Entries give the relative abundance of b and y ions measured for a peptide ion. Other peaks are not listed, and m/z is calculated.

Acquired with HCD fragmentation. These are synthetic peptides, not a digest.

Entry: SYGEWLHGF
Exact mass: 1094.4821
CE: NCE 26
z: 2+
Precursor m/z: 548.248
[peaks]
166.086 [530] [y_1]
223.108 [975] [y_2]
251.103 [249] [b_2]
308.124 [80] [b_3]
360.167 [146] [y_3]
473.251 [90] [y_4]
504.732 [97] [y_8²⁺]
659.330 [113] [y_5]
788.373 [82] [y_6]
845.394 [999] [y_7]

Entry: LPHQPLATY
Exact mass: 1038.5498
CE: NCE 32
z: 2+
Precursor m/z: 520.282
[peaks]
182.081 [999] [y_1]
211.144 [67] [b_2]
238.634 [20] [b_4²⁺]
283.129 [769] [y_2]
287.161 [62] [b_5²⁺]
343.703 [42] [b_6²⁺]
348.203 [125] [b_3]
354.166 [21] [y_3]
379.221 [15] [b_7²⁺]
429.745 [22] [b_8²⁺]
476.262 [552] [b_4]
564.303 [35] [y_5]
573.314 [156] [b_5]
686.398 [164] [b_6]
757.436 [383] [b_7]
858.483 [112] [b_8]
926.473 [17] [y_8]

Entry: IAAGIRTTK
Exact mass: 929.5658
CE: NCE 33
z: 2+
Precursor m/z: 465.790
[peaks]
147.113 [100] [y_1]
185.128 [352] [b_2]
248.160 [11] [y_2]
256.166 [25] [b_3]
313.187 [19] [b_4]
338.211 [23] [y_6²⁺]
373.730 [156] [y_7²⁺]
409.248 [213] [y_8²⁺]
505.309 [46] [y_4]
675.415 [295] [y_6]
746.452 [999] [y_7]
784.468 [21] [b_8]
817.489 [801] [y_8]

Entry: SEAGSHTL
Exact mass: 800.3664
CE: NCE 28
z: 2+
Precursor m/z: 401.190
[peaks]
132.102 [213] [y_1]
217.082 [852] [b_2]
233.150 [47] [y_2]
257.635 [37] [y_5²⁺]
288.119 [49] [b_3]
370.208 [167] [y_3]
457.241 [55] [y_4]
514.262 [310] [y_5]
585.299 [999] [y_6]
714.342 [34] [y_7]

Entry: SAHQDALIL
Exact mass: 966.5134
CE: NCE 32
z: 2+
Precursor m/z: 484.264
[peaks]
132.102 [305] [y_1]
245.186 [156] [y_2]
270.114 [6] [b_5²⁺]
296.135 [117] [b_3]
305.633 [30] [b_6²⁺]
362.175 [7] [b_7²⁺]
424.194 [120] [b_4]
539.221 [202] [b_5]
610.258 [999] [b_6]
723.342 [877] [b_7]
836.426 [61] [b_8]

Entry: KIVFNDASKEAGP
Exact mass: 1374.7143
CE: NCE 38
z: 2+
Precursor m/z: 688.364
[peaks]
116.071 [891] [y_1]
173.092 [999] [y_2]
242.186 [309] [b_2]
244.129 [97] [y_3]
341.255 [316] [b_3]
373.172 [39] [y_4]
488.323 [90] [b_4]
501.267 [196] [y_5]
588.299 [164] [y_6]
602.366 [33] [b_5]
659.336 [133] [y_7]
717.393 [110] [b_6]
774.363 [243] [y_8]
788.430 [59] [b_7]
875.462 [115] [b_8]
888.406 [66] [y_9]
1003.557 [57] [b_9]
1035.474 [75] [y_10]
1132.600 [33] [b_10]
1134.543 [76] [y_11]

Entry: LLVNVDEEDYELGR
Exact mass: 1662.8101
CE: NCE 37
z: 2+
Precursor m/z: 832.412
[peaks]
175.119 [373] [y_1]
227.175 [959] [b_2]
232.140 [199] [y_2]
326.244 [74] [b_3]
345.224 [366] [y_3]
440.287 [66] [b_4]
474.267 [109] [y_4]
637.330 [779] [y_5]
752.357 [236] [y_6]
881.400 [227] [y_7]
1010.443 [536] [y_8]
1125.469 [999] [y_9]
1224.538 [377] [y_10]
1338.581 [549] [y_11]
1437.649 [339] [y_12]

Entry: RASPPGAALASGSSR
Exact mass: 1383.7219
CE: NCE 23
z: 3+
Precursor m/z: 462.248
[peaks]
175.119 [10] [y_1]
228.146 [5] [b_2]
247.122 [10] [y_5²⁺]
255.145 [3] [b_5²⁺]
262.151 [14] [y_2]
282.640 [31] [y_6²⁺]
283.656 [16] [b_6²⁺]
315.178 [14] [b_3]
319.174 [196] [b_7²⁺]
339.182 [51] [y_7²⁺]
349.183 [43] [y_3]
354.693 [495] [b_8²⁺]
374.701 [15] [y_8²⁺]
406.204 [304] [y_4]
411.235 [404] [b_9²⁺]
412.230 [29] [b_4]
446.754 [215] [b_10²⁺]
490.270 [40] [b_11²⁺]
493.237 [769] [y_5]
535.783 [4] [y_12²⁺]
564.274 [834] [y_6]
566.305 [107] [b_6]
637.342 [310] [b_7]
677.358 [173] [y_7]
708.379 [999] [b_8]
748.395 [50] [y_8]
819.432 [4] [y_9]
821.463 [115] [b_9]
876.453 [12] [y_10]
892.500 [13] [b_10]

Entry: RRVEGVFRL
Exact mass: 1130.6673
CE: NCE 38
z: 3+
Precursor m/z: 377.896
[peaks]
132.102 [223] [y_1]
157.108 [616] [b_2²⁺]
206.643 [39] [b_3²⁺]
218.139 [12] [y_3²⁺]
267.674 [13] [y_4²⁺]
271.164 [343] [b_4²⁺]
288.203 [201] [y_2]
296.184 [548] [y_5²⁺]
299.675 [750] [b_5²⁺]
313.210 [54] [b_2]
349.209 [657] [b_6²⁺]
412.278 [29] [b_3]
422.743 [360] [b_7²⁺]
435.271 [999] [y_3]
488.290 [51] [y_8²⁺]
534.340 [187] [y_4]
541.320 [45] [b_4]
591.361 [575] [y_5]
598.342 [107] [b_5]
697.410 [112] [b_6]
720.404 [138] [y_6]
819.472 [46] [y_7]
844.479 [37] [b_7]